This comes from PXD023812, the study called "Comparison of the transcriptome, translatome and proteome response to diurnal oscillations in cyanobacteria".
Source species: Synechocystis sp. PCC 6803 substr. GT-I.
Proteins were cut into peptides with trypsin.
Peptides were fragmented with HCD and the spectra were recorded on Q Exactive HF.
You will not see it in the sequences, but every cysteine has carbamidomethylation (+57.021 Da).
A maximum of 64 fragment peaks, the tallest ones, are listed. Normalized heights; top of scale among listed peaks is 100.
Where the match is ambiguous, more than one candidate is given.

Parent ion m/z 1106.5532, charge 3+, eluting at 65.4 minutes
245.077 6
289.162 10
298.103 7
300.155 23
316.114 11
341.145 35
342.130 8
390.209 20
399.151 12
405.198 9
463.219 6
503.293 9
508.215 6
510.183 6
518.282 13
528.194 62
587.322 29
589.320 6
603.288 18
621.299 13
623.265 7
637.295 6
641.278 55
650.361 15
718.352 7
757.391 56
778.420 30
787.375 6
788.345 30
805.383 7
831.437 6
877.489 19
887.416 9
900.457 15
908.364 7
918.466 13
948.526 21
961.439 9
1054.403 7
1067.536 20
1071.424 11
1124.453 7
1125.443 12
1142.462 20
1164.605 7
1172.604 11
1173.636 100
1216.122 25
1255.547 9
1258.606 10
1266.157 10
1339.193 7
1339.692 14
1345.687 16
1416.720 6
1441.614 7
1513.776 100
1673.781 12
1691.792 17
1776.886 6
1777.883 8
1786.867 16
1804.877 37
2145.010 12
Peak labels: y3 (289.162), internal-EGE-H2O (298.103), internal-GEL (300.155), internal-EGE (316.114), internal-DPQ (341.145), b3 (342.130), y4 (390.209), b4 (399.151), y5 (503.293), internal-PHDAS (508.215), b5-H2O (510.183), b5 (528.194), y11 2+ (587.322), internal-PHDASI (621.299), b6-H2O (623.265), b6 (641.278), y6 (650.361), y15 2+ (757.391), y7 (778.420), b7 (788.345), y8 (877.489), b8 (887.416), y9 (948.526), y21 2+ (1067.536), y23 2+ (1172.604), y11 (1173.636), y24 2+ (1216.122), y26 2+ (1339.193), y26 2+ M+1 (1339.692), y13 (1345.687), y14 (1416.720), y15 (1513.776), b16-H2O (1673.781), b16 (1691.792), a17 (1776.886), a17 M+1 (1777.883), b17-H2O (1786.867), b17 (1804.877), b21 (2145.010)
Proposed sequence: [Gln->pyro-Glu]-QTEGELFVSPIPHDASIPAGDPQAVQFITGGR, probability 99%
Modifications: cyclisation to pyroglutamate on the N-terminus | Calculated monoisotopic mass: 3316.6364 Da | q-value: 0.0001 | Source protein: C4-dicarboxylase binding protein (dctP, P73589) | Residues: 82-113 | Measured neutral mass: 3316.638 Da